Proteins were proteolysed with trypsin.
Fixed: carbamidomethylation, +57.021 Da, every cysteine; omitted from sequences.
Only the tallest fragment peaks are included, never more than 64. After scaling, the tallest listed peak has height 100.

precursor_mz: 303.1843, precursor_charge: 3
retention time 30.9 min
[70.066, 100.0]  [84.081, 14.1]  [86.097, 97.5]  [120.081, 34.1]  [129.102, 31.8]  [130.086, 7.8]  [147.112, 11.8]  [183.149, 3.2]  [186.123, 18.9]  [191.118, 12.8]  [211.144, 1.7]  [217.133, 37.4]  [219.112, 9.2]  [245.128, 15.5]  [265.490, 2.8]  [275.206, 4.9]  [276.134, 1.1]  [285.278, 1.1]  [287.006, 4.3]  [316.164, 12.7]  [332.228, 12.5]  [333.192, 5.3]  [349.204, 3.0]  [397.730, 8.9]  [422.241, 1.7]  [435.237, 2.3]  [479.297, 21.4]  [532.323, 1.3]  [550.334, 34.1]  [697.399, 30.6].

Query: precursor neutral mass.
Mass (neutral) 906.531 Da, computed as (m/z − 1.00728) × 3.

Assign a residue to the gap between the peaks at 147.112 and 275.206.
Gap 128.094: lysine (K), residue mass 128.095.

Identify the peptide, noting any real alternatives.
LPFAFGKK
Confidence: near certain
Other contenders: -

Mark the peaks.
70.07: imm P, 84.08: imm K-17, 86.10: imm L/I, 120.08: imm F, 129.10: y1-18, 130.09: y1-17, 147.11: y1, 183.15: a2, 186.12: internal GK, 191.12: internal FA-28, 211.14: b2, 217.13: internal PF-28, 219.11: internal FA, 245.13: internal PF, 265.49: y7^3+, 275.21: y2, 276.13: internal AFG, 316.16: internal PFA, 332.23: y3, 333.19: internal FGK, 349.20: y6^2+, 397.73: y7^2+, 479.30: y4, 550.33: y5, 697.40: y6